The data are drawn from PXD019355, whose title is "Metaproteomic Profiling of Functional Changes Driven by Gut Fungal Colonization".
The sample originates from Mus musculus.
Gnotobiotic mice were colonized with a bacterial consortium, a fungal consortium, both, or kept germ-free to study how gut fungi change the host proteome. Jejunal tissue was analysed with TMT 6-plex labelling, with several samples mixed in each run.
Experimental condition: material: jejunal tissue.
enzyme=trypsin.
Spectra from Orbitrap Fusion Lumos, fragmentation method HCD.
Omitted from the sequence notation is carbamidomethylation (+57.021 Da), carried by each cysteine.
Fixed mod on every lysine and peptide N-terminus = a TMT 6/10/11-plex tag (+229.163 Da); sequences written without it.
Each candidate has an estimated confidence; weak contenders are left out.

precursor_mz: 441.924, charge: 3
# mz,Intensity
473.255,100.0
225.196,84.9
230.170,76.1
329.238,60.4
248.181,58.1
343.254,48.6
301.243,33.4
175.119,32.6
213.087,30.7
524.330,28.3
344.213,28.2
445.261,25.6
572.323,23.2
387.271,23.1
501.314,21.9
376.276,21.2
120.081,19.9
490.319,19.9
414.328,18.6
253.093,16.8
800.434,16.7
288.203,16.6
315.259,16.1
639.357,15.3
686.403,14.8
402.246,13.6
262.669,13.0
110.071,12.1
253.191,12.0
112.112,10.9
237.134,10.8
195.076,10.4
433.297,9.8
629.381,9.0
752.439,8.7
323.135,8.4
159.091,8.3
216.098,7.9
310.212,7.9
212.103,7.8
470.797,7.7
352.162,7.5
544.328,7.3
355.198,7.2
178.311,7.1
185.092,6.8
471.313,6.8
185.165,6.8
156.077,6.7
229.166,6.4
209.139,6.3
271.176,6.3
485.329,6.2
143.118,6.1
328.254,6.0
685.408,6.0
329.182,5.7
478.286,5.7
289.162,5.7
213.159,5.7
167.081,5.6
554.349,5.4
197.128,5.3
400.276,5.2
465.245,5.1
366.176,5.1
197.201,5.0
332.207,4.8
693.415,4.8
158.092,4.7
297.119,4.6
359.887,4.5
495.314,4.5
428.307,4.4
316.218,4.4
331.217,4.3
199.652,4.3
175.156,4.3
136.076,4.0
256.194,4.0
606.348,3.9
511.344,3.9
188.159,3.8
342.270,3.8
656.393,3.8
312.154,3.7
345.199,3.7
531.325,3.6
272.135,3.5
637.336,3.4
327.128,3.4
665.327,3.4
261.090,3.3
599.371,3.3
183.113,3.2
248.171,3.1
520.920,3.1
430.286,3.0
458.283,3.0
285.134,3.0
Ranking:
1. NEVLDHVLR (prob. 0.99)
Modifications: only the fixed ones; Calculated monoisotopic mass: 1322.7509 Da; Share of listed intensity explained: 36%; Bonds covered: 8 of 8; Protein: Cytoplasmic dynein 1 heavy chain 1 (Dync1h1, Q9JHU4); Species: Mus musculus; Observed mass: 1322.750 Da; Peptide ends: one end was not made by the enzyme
Marked peaks: imm(H) at 110.071, y_1-NH3 at 158.092, y_1 at 175.119, intact tag at 230.170, y_4^2+ at 262.669, y_2-NH3 at 271.176, y_2 at 288.203, a_1 at 316.218, b_1 at 344.213, int DHV at 352.162, int LDH at 366.176, y_3 at 387.271, a_2 at 445.261, int VLDH at 465.245, b_2 at 473.255, y_4 at 524.330, a_3 at 544.328, b_3 at 572.323, y_5 at 639.357, b_4 at 685.408, y_6 at 752.439, b_5 at 800.434